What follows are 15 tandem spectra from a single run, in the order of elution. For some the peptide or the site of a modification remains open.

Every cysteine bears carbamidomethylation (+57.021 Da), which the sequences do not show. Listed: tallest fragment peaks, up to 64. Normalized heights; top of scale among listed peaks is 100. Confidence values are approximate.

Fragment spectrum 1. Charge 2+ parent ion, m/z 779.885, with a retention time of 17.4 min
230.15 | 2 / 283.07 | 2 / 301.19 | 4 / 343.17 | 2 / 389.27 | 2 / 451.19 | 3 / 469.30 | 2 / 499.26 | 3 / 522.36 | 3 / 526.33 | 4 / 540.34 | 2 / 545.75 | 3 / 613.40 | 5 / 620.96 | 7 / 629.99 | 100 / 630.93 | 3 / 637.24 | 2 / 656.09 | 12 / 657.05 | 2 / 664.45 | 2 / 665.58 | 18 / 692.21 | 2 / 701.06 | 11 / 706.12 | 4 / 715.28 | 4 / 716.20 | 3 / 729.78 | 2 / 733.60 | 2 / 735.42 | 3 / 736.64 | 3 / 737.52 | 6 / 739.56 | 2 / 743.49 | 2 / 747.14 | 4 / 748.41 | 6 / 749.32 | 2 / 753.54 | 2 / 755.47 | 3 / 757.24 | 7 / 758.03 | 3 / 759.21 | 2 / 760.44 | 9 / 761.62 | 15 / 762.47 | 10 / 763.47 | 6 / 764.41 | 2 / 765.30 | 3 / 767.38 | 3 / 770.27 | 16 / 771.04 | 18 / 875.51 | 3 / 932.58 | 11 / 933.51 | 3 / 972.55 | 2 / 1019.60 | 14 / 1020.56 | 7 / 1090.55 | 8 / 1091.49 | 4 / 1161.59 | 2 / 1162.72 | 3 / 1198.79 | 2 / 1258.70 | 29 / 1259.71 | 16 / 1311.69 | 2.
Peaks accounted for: 389.27 y3 +ITR, 526.33 y4 +H, 613.40 y5 +S, 760.44 y6 +F, 875.51 y7 +D, 932.58 y8 +G, 1019.60 y9 +S, 1090.55 y10 +A, 1161.59 y11 +A, 1258.70 y12 +P, 629.99 y12++, 665.58 y13++ +A, 701.06 y14++ +A, 230.15 b3 +SAA, 301.19 b4 +A, 469.30 b6 +PA, 540.34 b7 +A, 743.49 y6-NH3, 1311.69 y13-H2O, 451.19 b6-H2O, 522.36 b7-H2O, 771.04 precursor-H2O++, 933.51 y8 M+1, 1020.56 y9 M+1, 1091.49 y10 M+1, 1259.71 y12 M+1
First choice: SAAAPAASGDFSHITR
How sure: 0.99
Molecular formula: C66H103N21O23; Theoretical neutral mass: 1557.7536 Da; Share of listed intensity explained: 65%; From protein: RESC1/2 CYTH-like domain-containing protein (28H13.250, Q586X1); Position in protein: 36-51; Organism: Trypanosoma brucei; Observed mass: 1557.755 Da

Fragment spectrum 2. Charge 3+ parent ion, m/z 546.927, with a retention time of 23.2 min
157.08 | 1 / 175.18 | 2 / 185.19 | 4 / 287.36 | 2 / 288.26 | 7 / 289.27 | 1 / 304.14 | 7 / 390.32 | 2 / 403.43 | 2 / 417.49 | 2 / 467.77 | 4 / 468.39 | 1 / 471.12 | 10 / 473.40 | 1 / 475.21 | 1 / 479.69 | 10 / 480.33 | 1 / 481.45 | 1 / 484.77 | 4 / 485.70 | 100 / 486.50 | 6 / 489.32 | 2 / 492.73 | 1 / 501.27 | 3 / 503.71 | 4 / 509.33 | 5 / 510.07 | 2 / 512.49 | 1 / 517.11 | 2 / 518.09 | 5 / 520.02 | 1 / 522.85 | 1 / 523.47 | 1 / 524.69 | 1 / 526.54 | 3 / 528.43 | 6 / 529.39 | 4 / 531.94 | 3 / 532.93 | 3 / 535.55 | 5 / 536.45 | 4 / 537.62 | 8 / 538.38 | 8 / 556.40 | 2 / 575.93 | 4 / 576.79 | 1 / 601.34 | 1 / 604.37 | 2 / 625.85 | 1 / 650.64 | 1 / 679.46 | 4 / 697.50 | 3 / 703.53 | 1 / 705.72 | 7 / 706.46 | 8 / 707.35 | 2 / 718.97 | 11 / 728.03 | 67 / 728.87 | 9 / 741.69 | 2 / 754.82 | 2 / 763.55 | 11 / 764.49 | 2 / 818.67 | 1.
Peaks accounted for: 175.18 y1 +R, 390.32 y3 +QS, 489.32 y4 +V, 501.27 y8++, 679.46 y12++, 728.03 y13++ +P, 763.55 y14++ +A, 185.19 b2 +IA, 403.43 b8++, 467.77 b9++ +E, 575.93 b11++ +TD, 471.12 y4-H2O, 718.97 y13-H2O++
First choice: IAPGVTVEETDVQSR + a calcium ion in place of two protons (+37.947 Da) (site open)
How sure: 0.90
From protein: A-kinase anchor protein 7-like phosphoesterase domain-containing protein (Tb11.01.5460, Q382E8); Position in protein: 29-43; Organism: Trypanosoma brucei; Observed mass: 1637.759 Da

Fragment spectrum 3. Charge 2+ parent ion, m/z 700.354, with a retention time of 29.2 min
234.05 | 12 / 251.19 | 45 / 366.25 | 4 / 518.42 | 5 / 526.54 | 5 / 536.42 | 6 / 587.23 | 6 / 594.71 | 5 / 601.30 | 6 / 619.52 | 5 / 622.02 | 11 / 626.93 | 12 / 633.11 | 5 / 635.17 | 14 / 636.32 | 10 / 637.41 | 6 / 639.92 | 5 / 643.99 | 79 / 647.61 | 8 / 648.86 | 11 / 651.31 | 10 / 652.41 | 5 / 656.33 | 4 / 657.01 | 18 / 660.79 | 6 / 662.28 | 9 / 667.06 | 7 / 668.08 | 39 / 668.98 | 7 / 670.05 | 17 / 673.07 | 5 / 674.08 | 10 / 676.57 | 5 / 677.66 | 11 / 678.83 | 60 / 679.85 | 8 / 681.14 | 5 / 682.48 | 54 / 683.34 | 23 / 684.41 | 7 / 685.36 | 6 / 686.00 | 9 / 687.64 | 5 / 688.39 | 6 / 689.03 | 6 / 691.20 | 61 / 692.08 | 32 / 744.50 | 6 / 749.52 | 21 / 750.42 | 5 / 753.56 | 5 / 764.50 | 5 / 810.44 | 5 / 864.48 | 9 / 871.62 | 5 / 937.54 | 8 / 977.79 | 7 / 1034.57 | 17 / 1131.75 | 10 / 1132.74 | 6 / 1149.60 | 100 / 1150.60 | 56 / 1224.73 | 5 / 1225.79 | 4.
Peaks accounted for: 636.32 y5, 749.52 y6 +L, 864.48 y7 +D, 1034.57 y9 +GL, 1149.60 y10 +N(deam), 643.99 y11++ +H, 251.19 b2 +IH, 366.25 b3 +N(deam), 536.42 b5 +GL, 651.31 b6 +D, 764.50 b7 +L, 691.20 precursor-H2O++, 652.41 b6 M+1, 750.42 y6 M+1, 1150.60 y10 M+1
First choice: IHN(deam)GLDLSCTIR
How sure: 0.99
Molecular formula: C58H98N18O20S; Theoretical neutral mass: 1398.6925 Da; Share of listed intensity explained: 45%; From protein: Tim10-like domain-containing protein (Tb03.30P12.80, Q57ZF1); Position in protein: 66-77; Organism: Trypanosoma brucei; Observed mass: 1398.693 Da

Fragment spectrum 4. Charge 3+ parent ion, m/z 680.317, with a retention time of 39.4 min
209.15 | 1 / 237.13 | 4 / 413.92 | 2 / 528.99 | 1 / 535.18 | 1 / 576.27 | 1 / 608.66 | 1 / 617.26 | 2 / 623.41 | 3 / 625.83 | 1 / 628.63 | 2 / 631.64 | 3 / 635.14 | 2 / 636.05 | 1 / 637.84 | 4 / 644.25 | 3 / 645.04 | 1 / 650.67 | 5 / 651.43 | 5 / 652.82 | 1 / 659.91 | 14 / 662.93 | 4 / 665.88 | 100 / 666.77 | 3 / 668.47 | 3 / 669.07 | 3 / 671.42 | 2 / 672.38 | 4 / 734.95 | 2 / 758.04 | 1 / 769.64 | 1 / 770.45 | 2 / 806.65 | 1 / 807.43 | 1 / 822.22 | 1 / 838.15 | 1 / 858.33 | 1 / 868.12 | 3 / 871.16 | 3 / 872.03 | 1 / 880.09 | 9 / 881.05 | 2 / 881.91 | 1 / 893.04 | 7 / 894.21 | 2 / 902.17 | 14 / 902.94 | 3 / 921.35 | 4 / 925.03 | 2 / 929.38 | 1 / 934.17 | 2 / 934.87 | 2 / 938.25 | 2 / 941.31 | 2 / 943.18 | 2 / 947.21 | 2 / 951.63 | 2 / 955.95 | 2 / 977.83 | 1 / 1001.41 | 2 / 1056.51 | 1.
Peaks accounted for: 902.17 y17++, 951.63 y18++ +V, 237.13 b2 +HV, 672.38 b6, 617.26 b11++, 868.12 b16++, 893.04 y17-H2O++
First choice: HVCAGFPITPDAYAPVGTK and a calcium ion in place of two protons (+37.947 Da), position not fixed by the fragments
How sure: 0.90
From protein: Large ribosomal subunit protein uL3m (Tb03.5L5.850, Q580R4); Position in protein: 214-232; Organism: Trypanosoma brucei; Observed mass: 2037.929 Da

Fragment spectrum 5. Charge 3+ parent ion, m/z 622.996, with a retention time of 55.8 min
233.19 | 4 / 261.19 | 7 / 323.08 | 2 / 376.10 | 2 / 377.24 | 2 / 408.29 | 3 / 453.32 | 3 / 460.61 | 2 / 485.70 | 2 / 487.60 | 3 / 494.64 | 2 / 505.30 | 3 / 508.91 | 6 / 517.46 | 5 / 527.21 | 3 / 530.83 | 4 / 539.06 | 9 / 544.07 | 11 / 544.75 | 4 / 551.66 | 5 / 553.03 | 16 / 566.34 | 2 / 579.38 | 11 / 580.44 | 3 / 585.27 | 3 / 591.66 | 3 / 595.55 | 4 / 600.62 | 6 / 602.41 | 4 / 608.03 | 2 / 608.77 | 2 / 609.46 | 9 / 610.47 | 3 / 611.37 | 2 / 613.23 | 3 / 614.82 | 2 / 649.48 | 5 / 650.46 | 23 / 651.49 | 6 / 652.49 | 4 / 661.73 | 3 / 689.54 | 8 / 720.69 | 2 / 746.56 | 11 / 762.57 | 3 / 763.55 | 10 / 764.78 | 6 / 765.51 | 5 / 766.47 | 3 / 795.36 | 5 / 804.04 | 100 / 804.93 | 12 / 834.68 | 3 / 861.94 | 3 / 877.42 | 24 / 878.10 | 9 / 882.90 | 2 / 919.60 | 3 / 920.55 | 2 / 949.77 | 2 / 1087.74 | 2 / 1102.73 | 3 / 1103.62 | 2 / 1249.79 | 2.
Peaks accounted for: 579.38 y5, 650.46 y6 +A, 763.55 y7 +L, 1102.73 y11, 1249.79 y12 +F, 689.54 y13++ +K, 746.56 y14++ +N, 804.04 y15++ +D, 877.42 y16++ +F, 261.19 b2 +IF, 765.51 b6, 919.60 b8 +PG, 517.46 b9++ +N, 553.03 b10++ +A, 609.46 b11++ +L, 544.07 b10-H2O++, 580.44 y5 M+1, 651.49 y6 M+1, 766.47 b6 M+1, 920.55 b8 M+1, 1103.62 y11 M+1
First choice: IFDNKFPGNALAN(deam)GLFK
How sure: 0.80
Observed mass: 1865.966 Da

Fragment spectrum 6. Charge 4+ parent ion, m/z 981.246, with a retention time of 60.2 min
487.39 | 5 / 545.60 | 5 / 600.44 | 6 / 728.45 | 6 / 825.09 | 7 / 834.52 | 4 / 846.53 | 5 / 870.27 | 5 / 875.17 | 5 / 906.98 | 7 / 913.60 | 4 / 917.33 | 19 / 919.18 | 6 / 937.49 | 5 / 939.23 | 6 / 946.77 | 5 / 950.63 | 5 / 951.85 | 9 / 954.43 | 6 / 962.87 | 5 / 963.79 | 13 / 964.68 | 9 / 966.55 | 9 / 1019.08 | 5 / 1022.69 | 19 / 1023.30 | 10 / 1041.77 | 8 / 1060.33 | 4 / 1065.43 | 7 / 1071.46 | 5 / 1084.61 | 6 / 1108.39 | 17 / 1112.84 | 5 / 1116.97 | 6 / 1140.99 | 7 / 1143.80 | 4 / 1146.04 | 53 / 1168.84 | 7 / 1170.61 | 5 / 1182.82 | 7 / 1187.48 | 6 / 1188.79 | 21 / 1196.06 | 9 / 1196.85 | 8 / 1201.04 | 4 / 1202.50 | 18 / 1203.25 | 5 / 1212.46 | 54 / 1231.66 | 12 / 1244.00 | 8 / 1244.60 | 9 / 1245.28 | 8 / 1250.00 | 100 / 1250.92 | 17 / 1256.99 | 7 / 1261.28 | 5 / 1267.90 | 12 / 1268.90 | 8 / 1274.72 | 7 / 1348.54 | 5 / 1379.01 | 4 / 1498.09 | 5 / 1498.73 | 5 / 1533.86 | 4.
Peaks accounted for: 487.39 y4, 600.44 y5 +L, 728.45 y6 +Q, 1041.77 y9 +NAQ, 913.60 b18++, 1202.50 b23++, 1267.90 b24++ +M, 1146.04 b32+++, 1250.00 b35+++ +QAI, 1022.69 b20-H2O++ or b29+++
First choice: VLELAAGHGQNIGAYPYAVHEIVMCDANAQQLQAIR at M+1
How sure: 0.75
Also possible: VLELAAGHGQN(deam)IGAYPYAVHEIVMCDANAQQLQAIR, probability 0.10
From protein: Methyltransferase type 11 domain-containing protein (Tb09.211.4740, Q38D36); Position in protein: 204-239; Organism: Trypanosoma brucei; Observed mass: 3920.955 Da (M+1 peak)

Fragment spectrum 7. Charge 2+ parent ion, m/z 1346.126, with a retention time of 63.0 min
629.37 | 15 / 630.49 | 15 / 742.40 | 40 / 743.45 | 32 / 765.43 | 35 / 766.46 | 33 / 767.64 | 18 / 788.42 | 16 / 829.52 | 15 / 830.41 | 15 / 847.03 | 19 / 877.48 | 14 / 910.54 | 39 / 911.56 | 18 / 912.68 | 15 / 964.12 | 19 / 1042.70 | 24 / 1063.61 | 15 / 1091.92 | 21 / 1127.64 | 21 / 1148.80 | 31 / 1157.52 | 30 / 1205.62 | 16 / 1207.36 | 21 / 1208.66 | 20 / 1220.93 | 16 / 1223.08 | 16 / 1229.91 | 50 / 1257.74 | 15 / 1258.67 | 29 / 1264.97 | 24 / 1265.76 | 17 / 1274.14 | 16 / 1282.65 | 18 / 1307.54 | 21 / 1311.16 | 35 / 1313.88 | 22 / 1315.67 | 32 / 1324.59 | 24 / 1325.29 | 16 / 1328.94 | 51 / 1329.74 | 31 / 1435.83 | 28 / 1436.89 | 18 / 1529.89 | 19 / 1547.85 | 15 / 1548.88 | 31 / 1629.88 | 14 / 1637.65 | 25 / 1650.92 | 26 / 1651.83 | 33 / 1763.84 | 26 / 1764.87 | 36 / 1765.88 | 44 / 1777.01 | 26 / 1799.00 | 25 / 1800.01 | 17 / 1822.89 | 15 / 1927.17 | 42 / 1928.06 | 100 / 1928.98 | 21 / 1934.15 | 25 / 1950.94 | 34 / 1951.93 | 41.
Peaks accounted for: -
First choice: no confident match
Observed mass: 2690.237 Da

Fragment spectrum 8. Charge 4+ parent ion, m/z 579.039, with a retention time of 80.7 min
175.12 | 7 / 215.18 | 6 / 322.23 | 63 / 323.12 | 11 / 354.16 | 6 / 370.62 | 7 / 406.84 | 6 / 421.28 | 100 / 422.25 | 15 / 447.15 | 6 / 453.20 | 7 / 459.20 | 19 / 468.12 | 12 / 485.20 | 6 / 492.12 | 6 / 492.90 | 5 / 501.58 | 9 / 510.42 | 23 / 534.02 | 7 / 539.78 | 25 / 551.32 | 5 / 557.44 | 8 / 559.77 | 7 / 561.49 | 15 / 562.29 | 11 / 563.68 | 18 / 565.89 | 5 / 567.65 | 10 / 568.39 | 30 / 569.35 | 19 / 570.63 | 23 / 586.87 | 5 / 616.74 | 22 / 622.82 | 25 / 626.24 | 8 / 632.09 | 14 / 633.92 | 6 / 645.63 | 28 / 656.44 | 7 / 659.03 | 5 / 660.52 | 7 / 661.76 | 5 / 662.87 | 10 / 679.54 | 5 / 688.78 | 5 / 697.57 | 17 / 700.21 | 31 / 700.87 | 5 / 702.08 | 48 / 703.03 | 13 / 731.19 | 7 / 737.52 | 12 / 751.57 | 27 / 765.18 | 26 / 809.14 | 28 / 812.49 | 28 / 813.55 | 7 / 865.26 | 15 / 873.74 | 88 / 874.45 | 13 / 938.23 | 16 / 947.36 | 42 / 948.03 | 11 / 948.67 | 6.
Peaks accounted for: -
First choice: no peptide assigned
Observed mass: 2312.127 Da

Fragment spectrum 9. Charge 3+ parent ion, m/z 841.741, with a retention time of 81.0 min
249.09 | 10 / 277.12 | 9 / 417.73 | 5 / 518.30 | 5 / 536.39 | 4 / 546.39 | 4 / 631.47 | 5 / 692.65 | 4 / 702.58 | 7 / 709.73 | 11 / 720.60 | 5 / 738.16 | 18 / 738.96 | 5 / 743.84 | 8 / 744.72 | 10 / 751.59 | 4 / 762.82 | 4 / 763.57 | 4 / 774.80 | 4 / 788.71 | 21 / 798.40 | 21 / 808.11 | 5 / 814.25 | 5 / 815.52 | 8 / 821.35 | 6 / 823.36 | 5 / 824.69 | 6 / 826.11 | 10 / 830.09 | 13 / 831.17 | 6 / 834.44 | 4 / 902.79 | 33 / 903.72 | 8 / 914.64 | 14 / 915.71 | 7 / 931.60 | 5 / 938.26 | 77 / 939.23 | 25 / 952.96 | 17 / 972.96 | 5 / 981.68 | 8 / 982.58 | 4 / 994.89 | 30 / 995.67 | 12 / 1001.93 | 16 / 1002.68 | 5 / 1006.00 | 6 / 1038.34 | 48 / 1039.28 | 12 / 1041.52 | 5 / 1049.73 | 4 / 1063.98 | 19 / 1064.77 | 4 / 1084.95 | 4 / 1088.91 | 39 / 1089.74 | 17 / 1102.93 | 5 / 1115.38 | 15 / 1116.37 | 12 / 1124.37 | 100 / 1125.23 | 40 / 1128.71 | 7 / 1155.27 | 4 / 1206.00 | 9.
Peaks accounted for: -
First choice: no confident match
Observed mass: 2522.201 Da

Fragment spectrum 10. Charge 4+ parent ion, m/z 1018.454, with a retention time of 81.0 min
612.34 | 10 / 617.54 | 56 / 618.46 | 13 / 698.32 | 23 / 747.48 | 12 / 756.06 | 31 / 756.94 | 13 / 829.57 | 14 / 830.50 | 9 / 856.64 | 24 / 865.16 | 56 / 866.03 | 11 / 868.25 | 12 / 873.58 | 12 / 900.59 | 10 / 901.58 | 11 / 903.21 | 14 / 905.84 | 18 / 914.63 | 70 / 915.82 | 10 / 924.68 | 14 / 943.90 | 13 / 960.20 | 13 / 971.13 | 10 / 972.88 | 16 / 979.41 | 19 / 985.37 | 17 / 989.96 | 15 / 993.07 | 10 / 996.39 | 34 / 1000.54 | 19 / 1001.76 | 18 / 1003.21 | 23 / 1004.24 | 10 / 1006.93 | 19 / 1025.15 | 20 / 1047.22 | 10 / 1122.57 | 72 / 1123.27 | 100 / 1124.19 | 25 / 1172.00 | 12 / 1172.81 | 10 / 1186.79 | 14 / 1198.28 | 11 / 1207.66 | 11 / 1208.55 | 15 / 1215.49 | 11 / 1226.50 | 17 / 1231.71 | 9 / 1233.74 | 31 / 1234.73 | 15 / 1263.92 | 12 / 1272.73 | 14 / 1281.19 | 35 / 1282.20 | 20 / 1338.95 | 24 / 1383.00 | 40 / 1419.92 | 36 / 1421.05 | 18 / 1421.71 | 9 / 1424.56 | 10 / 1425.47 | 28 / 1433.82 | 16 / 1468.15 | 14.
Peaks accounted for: -
First choice: unidentified
Observed mass: 4069.787 Da

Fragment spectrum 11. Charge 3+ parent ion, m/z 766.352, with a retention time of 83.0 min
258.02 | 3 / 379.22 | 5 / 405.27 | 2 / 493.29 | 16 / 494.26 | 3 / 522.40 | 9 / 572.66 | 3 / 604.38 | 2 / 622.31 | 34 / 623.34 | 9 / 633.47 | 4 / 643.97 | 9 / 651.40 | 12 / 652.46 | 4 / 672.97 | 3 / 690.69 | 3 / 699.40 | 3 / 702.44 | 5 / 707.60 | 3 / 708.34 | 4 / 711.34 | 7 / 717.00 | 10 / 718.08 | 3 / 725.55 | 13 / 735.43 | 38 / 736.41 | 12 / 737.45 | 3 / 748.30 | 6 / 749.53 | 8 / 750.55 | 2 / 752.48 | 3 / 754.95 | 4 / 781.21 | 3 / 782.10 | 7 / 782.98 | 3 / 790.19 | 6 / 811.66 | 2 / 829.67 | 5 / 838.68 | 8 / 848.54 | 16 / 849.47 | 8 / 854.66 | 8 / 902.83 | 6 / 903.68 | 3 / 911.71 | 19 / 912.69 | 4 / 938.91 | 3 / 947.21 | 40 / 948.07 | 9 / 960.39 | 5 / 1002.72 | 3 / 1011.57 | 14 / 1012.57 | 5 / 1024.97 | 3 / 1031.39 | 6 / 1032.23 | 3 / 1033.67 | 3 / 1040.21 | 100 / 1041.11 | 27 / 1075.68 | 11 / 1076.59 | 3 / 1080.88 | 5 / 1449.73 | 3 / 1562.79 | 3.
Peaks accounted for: 379.22 y3 +FGR, 493.29 y4 +N, 622.31 y5 +E, 735.43 y6 +L, 848.54 y7 +L, 1011.57 y8 +Y, 854.66 y14++, 911.71 y15++ +N, 947.21 y16++ +A, 1040.21 y18++ +GE, 1075.68 y19++ +A, 405.27 b4, 643.97 b12++, 1562.79 b14 +YL, 1033.67 b18++, 604.38 y5-H2O, 672.97 y11-H2O++, 725.55 y12++ or b13++, 494.26 y4 M+1, 623.34 y5 M+1, 736.41 y6 M+1, 849.47 y7 M+1, 1012.57 y8 M+1
First choice: FAGEANEESTLDYLLENFGR + a sodium ion in place of a proton (+21.982 Da) (site open)
How sure: 0.90
From protein: Uncharacterized protein (Tb10.70.7650, Q38CI0); Position in protein: 449-468; Organism: Trypanosoma brucei; Observed mass: 2296.034 Da

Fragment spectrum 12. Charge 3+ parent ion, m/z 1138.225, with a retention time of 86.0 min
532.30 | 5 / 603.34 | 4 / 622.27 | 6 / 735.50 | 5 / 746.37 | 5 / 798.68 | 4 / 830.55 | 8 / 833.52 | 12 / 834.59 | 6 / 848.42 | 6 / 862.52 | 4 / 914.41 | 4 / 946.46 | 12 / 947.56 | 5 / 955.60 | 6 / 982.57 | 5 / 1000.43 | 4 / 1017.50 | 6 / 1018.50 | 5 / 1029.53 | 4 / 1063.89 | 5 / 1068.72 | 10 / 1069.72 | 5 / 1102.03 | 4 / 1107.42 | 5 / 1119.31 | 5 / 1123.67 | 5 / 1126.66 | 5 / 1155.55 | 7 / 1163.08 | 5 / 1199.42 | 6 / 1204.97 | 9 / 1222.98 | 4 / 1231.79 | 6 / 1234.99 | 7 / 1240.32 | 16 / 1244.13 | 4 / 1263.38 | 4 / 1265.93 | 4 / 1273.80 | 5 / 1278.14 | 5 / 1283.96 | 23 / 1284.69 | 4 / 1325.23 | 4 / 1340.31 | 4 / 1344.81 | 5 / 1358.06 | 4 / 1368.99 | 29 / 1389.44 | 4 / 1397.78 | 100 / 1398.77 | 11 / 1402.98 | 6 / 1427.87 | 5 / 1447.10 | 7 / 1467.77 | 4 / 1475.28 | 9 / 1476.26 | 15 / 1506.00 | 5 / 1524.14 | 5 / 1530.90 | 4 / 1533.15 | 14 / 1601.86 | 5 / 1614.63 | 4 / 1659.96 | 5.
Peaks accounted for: 532.30 y4, 746.37 y6 +TL, 833.52 y7 +S, 946.46 y8 +L, 1017.50 y9 +A, 1273.80 y11 +QQ, 1530.90 y13 +EQ, 1601.86 y14 +A, 1204.97 y22++, 1240.32 y23++ +A, 1283.96 y24++ +S, 1340.31 y25++ +L, 1368.99 y26++ +G, 1475.28 y29++ +GVG, 834.59 y7 M+1, 947.56 y8 M+1, 1018.50 y9 M+1
First choice: WYNGVGGLSAVSEEAAVVAEQQQALSTLELDR plus a sodium ion in place of a proton (+21.982 Da), site not determined
How sure: 0.90
From protein: Uncharacterized protein (Tb07.5F10.330, Q57UQ0); Position in protein: 210-241; Organism: Trypanosoma brucei; Observed mass: 3411.653 Da

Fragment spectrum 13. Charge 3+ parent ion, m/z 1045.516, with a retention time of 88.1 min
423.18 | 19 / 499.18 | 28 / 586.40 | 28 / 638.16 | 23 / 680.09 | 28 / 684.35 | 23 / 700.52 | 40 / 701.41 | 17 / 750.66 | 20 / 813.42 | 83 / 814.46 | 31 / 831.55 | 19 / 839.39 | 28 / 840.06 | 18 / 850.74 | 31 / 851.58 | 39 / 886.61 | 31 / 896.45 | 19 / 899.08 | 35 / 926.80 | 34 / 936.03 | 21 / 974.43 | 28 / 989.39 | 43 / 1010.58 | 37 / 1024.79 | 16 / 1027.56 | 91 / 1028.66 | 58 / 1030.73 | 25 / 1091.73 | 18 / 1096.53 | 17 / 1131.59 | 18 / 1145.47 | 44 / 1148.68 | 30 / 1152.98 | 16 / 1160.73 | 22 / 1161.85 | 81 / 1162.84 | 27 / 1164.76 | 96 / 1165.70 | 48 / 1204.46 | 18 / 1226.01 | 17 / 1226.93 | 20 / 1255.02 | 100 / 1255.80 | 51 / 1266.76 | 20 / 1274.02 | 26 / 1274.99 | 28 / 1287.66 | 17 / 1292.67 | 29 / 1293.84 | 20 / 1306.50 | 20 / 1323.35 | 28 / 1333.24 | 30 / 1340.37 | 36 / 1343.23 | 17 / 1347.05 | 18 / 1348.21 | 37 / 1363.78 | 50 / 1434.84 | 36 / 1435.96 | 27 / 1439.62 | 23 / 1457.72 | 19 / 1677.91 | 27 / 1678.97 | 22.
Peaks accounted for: 423.18 y3 +YLK, 586.40 y4 +Y, 700.52 y5 +N, 926.80 y7 +LL, 1164.76 y9 +HT, 1292.67 y10 +Q, 1363.78 y11 +A, 1434.84 y12 +A, 1677.91 y14 +NE, 839.39 y14++, 989.39 y17++ +EAV, 1226.01 y21++, 1255.02 y22++ +G, 499.18 b5, 684.35 b7 +KG, 1287.66 b12, 680.09 b13++ +A, 1457.72 b14 +V, 886.61 b17++ +NEA, 896.45 b9-H2O, 813.42 y6 or b8, 850.74 b24+++ or b16++, 1010.58 b10-NH3 or y8-NH3, 1027.56 y8 or b10, 1161.85 y20++ or b22++, 701.41 y5 M+1, 1165.70 y9 M+1, 1293.84 y10 M+1, 1435.96 y12 M+1, 1678.97 y14 M+1
First choice: CIGQ(-nh3)GKGETLMEAVNEAAQHTLLNYYLK
How sure: 0.70
Observed mass: 3133.526 Da

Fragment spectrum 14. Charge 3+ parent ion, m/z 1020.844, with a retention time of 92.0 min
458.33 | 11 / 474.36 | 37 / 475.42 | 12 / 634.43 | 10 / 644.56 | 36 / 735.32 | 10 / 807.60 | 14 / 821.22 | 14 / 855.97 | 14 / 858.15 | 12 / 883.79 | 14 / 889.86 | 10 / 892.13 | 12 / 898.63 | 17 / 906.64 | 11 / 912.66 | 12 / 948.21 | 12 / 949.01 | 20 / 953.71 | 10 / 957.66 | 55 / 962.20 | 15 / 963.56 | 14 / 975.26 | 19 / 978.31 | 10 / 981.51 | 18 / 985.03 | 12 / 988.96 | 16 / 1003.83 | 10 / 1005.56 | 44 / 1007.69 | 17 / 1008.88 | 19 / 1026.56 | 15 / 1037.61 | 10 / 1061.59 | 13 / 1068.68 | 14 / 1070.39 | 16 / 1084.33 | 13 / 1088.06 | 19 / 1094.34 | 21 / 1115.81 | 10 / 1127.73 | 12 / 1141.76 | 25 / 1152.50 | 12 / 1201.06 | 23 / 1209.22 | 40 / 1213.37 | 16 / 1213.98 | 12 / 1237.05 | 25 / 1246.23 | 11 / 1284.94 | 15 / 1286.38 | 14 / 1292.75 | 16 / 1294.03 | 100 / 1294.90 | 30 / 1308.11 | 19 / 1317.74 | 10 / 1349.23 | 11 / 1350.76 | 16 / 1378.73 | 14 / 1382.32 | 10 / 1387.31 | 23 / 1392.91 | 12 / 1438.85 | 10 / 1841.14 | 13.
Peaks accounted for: 474.36 y3 +WLR, 644.56 y5 +GI, 807.60 y6 +Y, 1007.69 y8 +EA, 855.97 y14++, 948.21 y16++ +LA, 1286.38 y22++, 1350.76 b12, 963.56 b17++, 1127.73 b20++ +QEA, 1209.22 b21++ +Y, 1294.03 b23++ +GI, 1387.31 b24++ +W, 735.32 b6-NH3, 475.42 y3 M+1
First choice: KNCSN(deam)FFPGLLAFAQQTQEAYGIWLR
How sure: 0.35
Also possible: KN(deam)CSNFFPGLLAFAQQTQEAYGIWLR, probability 0.35; KNCSNFFPGLLAFAQ(deam)QTQEAYGIWLR, probability 0.05; KNCSNFFPGLLAFAQQ(deam)TQEAYGIWLR, probability 0.05
From protein: Letm1 RBD domain-containing protein (Tb10.70.7760, Q38CI8); Position in protein: 10-35; Organism: Trypanosoma brucei; Observed mass: 3059.510 Da

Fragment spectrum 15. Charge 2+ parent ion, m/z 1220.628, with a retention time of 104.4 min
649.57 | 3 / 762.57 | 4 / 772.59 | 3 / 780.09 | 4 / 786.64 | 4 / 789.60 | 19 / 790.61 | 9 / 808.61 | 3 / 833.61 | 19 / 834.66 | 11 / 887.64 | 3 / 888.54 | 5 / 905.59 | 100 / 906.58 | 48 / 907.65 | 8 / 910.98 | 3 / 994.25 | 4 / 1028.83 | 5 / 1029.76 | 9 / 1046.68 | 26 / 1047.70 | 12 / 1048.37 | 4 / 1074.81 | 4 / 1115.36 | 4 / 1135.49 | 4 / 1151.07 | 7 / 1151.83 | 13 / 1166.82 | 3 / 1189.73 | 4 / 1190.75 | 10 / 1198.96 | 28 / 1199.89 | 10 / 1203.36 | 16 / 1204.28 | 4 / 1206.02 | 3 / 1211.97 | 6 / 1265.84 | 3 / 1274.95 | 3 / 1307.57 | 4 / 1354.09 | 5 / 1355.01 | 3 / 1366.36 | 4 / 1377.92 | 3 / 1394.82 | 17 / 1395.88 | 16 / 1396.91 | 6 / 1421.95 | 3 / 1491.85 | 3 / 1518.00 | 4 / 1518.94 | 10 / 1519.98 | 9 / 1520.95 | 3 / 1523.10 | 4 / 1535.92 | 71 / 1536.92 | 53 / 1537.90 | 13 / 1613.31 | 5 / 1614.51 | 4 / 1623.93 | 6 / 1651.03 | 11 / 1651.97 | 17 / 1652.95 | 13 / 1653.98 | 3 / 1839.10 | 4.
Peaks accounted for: -
First choice: unassigned
Observed mass: 2439.241 Da

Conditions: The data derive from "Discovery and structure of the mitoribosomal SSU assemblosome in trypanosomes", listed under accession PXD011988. Source species: Trypanosoma brucei brucei TREU927. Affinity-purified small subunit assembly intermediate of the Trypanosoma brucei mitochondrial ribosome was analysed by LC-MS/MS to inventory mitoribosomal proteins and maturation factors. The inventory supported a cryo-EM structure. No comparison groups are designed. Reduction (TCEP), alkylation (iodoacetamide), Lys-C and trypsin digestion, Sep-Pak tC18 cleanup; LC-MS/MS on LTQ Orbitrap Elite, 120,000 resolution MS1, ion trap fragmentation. Recorded for this sample: strain: TREU927; material: affinity-purified mitoribosomal small subunit assembly intermediate. Digestion protease: trypsin. MS used: LTQ Orbitrap Elite. The fragment scans are low resolution (about ±0.5 m/z).